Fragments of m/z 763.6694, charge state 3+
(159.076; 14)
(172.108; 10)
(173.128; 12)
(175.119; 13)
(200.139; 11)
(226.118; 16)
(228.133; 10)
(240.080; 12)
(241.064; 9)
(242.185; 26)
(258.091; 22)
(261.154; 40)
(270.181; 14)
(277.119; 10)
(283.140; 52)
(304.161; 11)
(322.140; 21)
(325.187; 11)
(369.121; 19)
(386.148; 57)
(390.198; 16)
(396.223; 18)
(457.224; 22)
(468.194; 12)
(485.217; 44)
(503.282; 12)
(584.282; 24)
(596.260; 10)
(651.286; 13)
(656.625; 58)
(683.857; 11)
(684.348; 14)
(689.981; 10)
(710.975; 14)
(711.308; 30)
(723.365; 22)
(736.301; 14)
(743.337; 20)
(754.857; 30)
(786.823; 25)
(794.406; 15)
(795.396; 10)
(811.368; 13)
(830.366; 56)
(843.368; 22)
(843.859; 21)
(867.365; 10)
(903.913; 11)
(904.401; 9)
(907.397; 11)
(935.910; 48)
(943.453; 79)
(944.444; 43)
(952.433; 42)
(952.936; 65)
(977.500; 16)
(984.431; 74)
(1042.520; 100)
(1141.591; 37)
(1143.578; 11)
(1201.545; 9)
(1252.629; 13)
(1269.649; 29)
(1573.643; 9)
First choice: unidentified
Observed mass: 2287.986 Da

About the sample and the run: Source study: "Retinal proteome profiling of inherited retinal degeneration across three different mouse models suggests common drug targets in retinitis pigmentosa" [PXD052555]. Sample: Mus musculus. Recorded for this sample: material: retina; genotype: wild type; health: healthy; time: postnatal day 38; setting: dark rearing to postnatal day 28, then cyclic light rearing for 9 days; sex: male. Proteins were subjected to digestion with trypsin. The fragmentation method was HCD, and the measurements were made on Q Exactive.